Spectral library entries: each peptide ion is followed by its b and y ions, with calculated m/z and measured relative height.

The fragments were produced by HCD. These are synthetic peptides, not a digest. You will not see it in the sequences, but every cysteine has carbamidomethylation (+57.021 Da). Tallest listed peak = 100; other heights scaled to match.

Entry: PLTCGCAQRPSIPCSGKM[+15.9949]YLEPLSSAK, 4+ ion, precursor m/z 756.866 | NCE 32
147.1128 = 34 <y1>
211.1441 = 38 <b2>
218.1499 = 19 <y2>
301.6790 = 5 <y6²⁺>
305.1819 = 24 <y3>
312.1918 = 35 <b3>
392.2140 = 31 <y4>
472.2224 = 24 <b4>
505.2980 = 7 <y5>
522.7393 = 8 <b9²⁺>
529.2439 = 6 <b5>
561.9409 = 4 <y15³⁺>
577.7917 = 4 <y10²⁺>
602.3508 = 100 <y6>
614.7817 = 15 <b11²⁺>
641.8392 = 7 <y11²⁺>
670.3500 = 7 <y12²⁺>
671.3237 = 30 <b12²⁺>
713.8660 = 6 <y13²⁺>
727.6618 = 4 <b19³⁺>
731.3934 = 45 <y7>
765.3564 = 6 <b20³⁺>
832.7396 = 7 <y22³⁺>
842.4077 = 38 <y15²⁺>
844.4775 = 36 <y8>
851.7468 = 24 <y23³⁺>
871.8922 = 10 <b16²⁺>
878.4163 = 10 <b23³⁺>
905.0903 = 65 <y24³⁺>
935.9397 = 8 <b17²⁺>
936.4376 = 12 <b25³⁺>
1007.5408 = 44 <y9>
1154.5762 = 15 <y10>
1341.6403 = 9 <b12>

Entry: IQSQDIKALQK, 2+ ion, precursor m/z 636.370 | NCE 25
147.1128 = 28 <y1>
242.1499 = 67 <b2>
275.1714 = 9 <y2>
329.1819 = 8 <b3>
459.2926 = 12 <y4>
515.7982 = 33 <y9²⁺>
572.2675 = 9 <b5>
579.8275 = 26 <y10²⁺>
587.3875 = 10 <y5>
700.4716 = 9 <y6>
815.4985 = 13 <y7>
884.4836 = 8 <b8>
943.5571 = 8 <y8>
997.5677 = 10 <b9>
1030.5891 = 100 <y9>
1125.6262 = 6 <b10>

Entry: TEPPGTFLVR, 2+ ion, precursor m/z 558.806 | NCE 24
175.1190 = 1 <y1>
231.0975 = 6 <b2>
328.1503 = 1 <b3>
395.2345 = 2 <y7²⁺>
425.2031 = 1 <b4>
443.7609 = 100 <y8²⁺>
508.2822 = 1 <y9²⁺>
534.3398 = 1 <y4>
635.3875 = 1 <y5>
692.4090 = 1 <y6>
789.4617 = 4 <y7>
886.5145 = 10 <y8>